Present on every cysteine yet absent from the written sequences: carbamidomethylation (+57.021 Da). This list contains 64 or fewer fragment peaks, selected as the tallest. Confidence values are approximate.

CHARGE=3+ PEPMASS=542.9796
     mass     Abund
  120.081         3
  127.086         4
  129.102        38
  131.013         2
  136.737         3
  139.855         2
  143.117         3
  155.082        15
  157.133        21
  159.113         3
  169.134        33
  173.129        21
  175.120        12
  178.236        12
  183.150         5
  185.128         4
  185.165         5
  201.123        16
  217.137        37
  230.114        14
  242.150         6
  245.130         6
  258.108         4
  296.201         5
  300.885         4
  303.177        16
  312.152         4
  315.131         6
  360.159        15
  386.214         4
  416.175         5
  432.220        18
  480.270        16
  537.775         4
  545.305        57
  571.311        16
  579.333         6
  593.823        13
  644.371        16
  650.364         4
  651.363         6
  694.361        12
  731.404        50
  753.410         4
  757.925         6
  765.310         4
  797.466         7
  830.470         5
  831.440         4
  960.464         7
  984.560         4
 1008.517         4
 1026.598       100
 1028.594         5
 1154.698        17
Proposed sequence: LMDIKPVVSVLEQR
Estimated probability: 99%
Explained intensity: 52%
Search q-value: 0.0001
From protein: Uncharacterized protein LOC113501666 (LOC113501666, A0A7E5WDB2)
Position in protein: 62-75
Organism: Trichoplusia ni
Observed mass: 1625.917 Da
Identified fragments: 175.120 (y1) | 217.137 (a2) | 230.114 (internal-EQ-CO) | 245.130 (b2) | 258.108 (internal-EQ) | 303.177 (y2) | 360.159 (b3) | 432.220 (y3) | 545.305 (y4) | 644.371 (y5) | 731.404 (y6) | 797.466 (b7) | 830.470 (y7) | 1026.598 (y9) | 1154.698 (y10)

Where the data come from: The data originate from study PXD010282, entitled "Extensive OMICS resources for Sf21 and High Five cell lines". The study's record names Spodoptera frugiperda and Trichoplusia ni. enzyme=trypsin. Where isotope peaks gave a fragment's charge, it was converted to its singly charged m/z.